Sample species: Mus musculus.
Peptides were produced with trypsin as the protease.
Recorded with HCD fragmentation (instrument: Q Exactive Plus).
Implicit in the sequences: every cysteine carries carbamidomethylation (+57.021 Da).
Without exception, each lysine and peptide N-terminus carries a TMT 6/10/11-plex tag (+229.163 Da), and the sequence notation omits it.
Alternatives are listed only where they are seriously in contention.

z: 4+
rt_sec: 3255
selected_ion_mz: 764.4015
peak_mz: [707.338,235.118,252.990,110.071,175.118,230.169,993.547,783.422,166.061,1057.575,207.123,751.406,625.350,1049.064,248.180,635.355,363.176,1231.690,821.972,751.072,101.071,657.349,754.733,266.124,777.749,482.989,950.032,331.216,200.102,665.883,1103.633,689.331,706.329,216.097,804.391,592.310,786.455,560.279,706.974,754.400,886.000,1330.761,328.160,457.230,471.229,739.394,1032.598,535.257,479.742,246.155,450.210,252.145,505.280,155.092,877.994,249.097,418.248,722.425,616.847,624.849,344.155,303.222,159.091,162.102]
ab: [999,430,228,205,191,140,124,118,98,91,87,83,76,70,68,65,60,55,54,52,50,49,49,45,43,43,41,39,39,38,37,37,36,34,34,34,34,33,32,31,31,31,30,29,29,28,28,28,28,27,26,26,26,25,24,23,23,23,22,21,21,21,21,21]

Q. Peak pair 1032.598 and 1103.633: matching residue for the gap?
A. The spacing comes out at 71.035. That corresponds to alanine (A), residue mass 71.037.

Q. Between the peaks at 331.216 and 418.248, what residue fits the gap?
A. Taking the difference yields 87.032, in agreement with serine (S), residue mass 87.032.

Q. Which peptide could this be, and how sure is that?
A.
#1 TSSSDPHQSQQAQLVQATANKVDR, probability 99%

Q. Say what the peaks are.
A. {"Imm-Q": 101.071, "Imm-H": 110.071, "y1": 175.118, "int(QA)": 200.102, "int(PH-CO)": 207.123, "int(QS)": 216.097, "whole tag": 230.169, "int(PH)": 235.118, "int(HQ)": 266.124, "a1": 303.222, "int(QQA)": 328.160, "b1": 331.216, "int(QSQ)": 344.155, "int(PHQ)": 363.176, "b2": 418.248, "int(PHQS)": 450.210, "b7^2+": 471.229, "b3": 505.280, "b8^2+": 535.257, "b4": 592.310, "y10^2+": 665.883, "b5-H2O": 689.331, "int(PHQSQQ)": 706.329, "b5": 707.338, "y11^2+": 722.425, "y18^3+": 751.072, "y18^3+ 13C": 751.406, "y19^3+": 783.422, "y12^2+": 786.455, "b6": 804.391, "y13^2+": 821.972, "y14^2+": 886.000, "y15^2+": 950.032, "y16^2+": 993.547, "y7": 1032.598, "y17-NH3^2+": 1049.064, "y17^2+": 1057.575, "y8": 1103.633, "y9": 1231.690, "y10": 1330.761}